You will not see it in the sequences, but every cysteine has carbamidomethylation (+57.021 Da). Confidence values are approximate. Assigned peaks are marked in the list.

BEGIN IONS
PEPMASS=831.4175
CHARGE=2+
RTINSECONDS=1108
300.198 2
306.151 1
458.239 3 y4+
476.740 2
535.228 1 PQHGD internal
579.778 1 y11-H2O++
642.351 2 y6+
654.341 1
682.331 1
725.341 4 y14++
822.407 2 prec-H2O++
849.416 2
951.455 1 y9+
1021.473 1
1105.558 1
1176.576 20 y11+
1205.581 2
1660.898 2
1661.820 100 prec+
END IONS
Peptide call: VISGEPQHGDLAPADR (0.90)
Modifications: none; Formula: C70H112N22O25; Calculated mass: 1660.8169 Da; Error: +2.1 ppm; Intensity explained: 90%; Taxon: Caulobacter vibrioides; Neutral mass: 1660.820 Da

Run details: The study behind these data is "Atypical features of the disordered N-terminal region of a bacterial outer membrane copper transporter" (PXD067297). Derived from Caulobacter vibrioides NA1000. Experimental condition: strain: NA1000; medium: PYE. The proteins were cleaved with trypsin. Measured on timsTOF Pro.